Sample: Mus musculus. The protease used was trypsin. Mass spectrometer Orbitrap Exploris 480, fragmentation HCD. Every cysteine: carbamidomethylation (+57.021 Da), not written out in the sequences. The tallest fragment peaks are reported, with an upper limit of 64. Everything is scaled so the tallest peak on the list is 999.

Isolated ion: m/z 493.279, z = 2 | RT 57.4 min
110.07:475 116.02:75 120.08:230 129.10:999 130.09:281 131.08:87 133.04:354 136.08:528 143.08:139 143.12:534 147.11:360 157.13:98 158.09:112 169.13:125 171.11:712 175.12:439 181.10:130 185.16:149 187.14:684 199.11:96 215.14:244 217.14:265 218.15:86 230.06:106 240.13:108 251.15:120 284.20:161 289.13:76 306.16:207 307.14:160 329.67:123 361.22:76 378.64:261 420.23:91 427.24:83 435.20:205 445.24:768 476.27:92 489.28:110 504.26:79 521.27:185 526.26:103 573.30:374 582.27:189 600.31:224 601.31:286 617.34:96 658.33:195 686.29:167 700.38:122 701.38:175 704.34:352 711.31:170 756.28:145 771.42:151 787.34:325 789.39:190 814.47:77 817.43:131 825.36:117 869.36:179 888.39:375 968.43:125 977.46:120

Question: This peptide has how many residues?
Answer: The peptide is 8 residues long.

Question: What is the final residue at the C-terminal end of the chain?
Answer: Lysine (K)

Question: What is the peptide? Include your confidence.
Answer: TLLHTLCK, firm

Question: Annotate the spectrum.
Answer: {"110.07": "immonium H", "129.10": "y1-H2O", "130.09": "y1-NH3", "133.04": "immonium C(cam)", "147.11": "y1", "187.14": "a2", "215.14": "b2", "289.13": "y2-H2O", "307.14": "y2", "329.67": "y5++", "420.23": "y3", "521.27": "y4", "658.33": "y5", "771.42": "y6"}
Probably co-isolated: AVIMGAPGSGK [z=2] - b2 171.11, b3 284.20, y5 445.24, y7 573.30, y8 704.34, y9 817.43